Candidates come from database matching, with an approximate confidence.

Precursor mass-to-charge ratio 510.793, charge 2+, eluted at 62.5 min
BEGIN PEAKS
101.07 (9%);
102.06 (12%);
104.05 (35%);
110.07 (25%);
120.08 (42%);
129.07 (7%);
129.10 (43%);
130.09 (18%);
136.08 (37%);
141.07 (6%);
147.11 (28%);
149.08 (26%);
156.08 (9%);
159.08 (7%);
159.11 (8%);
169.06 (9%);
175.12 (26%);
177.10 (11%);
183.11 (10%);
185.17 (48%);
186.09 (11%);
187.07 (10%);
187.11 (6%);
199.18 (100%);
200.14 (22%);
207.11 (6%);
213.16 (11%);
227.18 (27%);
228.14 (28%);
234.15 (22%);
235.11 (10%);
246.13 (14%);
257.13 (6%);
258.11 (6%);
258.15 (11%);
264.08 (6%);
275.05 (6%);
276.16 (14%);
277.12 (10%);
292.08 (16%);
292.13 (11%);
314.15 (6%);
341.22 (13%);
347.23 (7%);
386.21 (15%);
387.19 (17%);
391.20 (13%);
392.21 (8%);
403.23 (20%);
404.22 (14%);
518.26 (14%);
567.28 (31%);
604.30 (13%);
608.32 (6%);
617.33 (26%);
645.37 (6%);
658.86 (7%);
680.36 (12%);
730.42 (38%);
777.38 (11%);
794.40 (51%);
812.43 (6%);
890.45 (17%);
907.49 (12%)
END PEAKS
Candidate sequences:
1. LLNLYQEK 0.99
PTMs: none | Elemental formula: C47H77N11O14 | Matched intensity: 43% | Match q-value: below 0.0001 | From protein: RNA-binding protein RMD9, mitochondrial (RMD9, Q5A2V2) | Residues: 454-461 | Residues whose order the peaks leave open: none
Assigned peaks:
ion	m/z
a2	199.18
y6	794.40
y1-H2O	129.10
imm(Y)	136.08
y4	567.28
y1	147.11
b2	227.18
y1-NH3	130.09
y3-NH3	387.19
y3-H2O	386.21
y2	276.16
y3	404.22
int(NLY)	391.20
b3	341.22
y7	907.49
y5	680.36
imm(E)	102.06
y2-H2O	258.15
y6-NH3	777.38
imm(Q)	101.07
Apparently also in the isolation window: MC[Carbamidomethyl]LVDVER, charge 2, m/z 511.25; its peaks: y1 175.12, b2 292.08, y3 403.23, y4 518.26, y5 617.33, y6 730.42, y7 890.45

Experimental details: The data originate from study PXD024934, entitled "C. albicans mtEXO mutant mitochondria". The sample was prepared from Candida albicans. Experimental condition: material: isolated mitochondria; extract: FASP trypsin digest. Protease: trypsin. The instrument was LTQ Orbitrap Elite, and the fragmentation method was HCD.